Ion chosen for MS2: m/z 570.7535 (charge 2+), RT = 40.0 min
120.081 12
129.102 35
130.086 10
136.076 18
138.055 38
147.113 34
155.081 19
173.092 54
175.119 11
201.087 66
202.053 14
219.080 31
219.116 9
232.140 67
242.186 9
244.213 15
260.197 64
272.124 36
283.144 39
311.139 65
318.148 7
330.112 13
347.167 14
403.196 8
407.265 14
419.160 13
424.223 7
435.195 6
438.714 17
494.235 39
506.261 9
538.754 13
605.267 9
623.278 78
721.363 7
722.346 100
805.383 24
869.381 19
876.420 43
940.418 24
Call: AEAM(+15.99)VEFN(+0.98)GR
Confidence: confident, 99%
Modified residues: oxidation on M4 and deamidation on N8; Elemental formula: C47H73N13O18S; Theoretical neutral mass: 1139.4917 Da; Precursor error: +0.6 ppm; Explained intensity: 61%; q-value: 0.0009; Measured neutral mass: 1139.492 Da; Order not fixed by the main ion series: A1-E2
Interpreted peaks: 722.346 is y6+, 623.278 is y5+, 232.140 is y2+, 201.087 is b2+, 173.092 is a2+, 876.420 is y8-CH4SO+, 494.235 is y4+, 272.124 is b3+, 219.080 is int(AM(+15.99)), 805.383 is y7-CH4SO+, 940.418 is y8+, 869.381 is y7+, 347.167 is y3+, 419.160 is b4+, 538.754 is precursor-CH4SO++, 120.081 is imm. F, 175.119 is y1+, 605.267 is y5-H2O+, 403.196 is y7-CH4SO++, 318.148 is int(AM(+15.99)V), 435.195 is y7++

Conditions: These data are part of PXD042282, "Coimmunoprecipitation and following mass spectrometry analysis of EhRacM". Species of origin: Entamoeba histolytica HM-1:IMSS. Recorded for this sample: strain: HM-1:IMSS; material: trophozoites; genotype: HA-EhRacM overexpression; treatment: DSP crosslinking; medium: BIS medium; extract: anti-HA co-immunoprecipitation eluate. Proteolysis: trypsin. Source instrument: Orbitrap Fusion Lumos.